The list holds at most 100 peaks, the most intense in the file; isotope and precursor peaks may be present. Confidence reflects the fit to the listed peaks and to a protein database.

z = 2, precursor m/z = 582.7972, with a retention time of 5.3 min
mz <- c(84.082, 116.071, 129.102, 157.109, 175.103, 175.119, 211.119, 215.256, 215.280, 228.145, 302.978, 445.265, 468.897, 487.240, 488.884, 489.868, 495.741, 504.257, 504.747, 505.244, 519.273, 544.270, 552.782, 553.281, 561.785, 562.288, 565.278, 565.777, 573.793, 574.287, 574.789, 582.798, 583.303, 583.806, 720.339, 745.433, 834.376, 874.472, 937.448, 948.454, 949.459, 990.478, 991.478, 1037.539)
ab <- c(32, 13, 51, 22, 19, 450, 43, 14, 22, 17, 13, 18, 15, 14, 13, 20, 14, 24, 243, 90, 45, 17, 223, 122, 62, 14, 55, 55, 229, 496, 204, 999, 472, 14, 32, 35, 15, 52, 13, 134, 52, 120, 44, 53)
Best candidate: ARFESENRR
Match confidence: 99%
Next best: none
Calculated monoisotopic mass: 1163.5796 Da
Precursor mass error: +0.2 ppm
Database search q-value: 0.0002
Source protein: DNA-directed RNA polymerase subunit beta' (rpoC, Q0RRS9)
Assigned peaks: y1-18 157.11, y1 175.12, b2-17 211.12, b2 228.15, y3 445.27, b8^2 495.74, b4 504.26, precursor-18^2 573.79, precursor-17^2 574.29, precursor-17^2 M+1 574.79, precursor^2 582.80, precursor^2 M+1 583.30, precursor^2 M+2 583.81, b6 720.34, b7 834.38, y7 937.45, b8 990.48, b8 M+1 991.48

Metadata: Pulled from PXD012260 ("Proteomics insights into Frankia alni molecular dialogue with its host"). The material is from Frankia alni ACN14a. Proteolysis was carried out with trypsin. Instrument of acquisition: Q Exactive.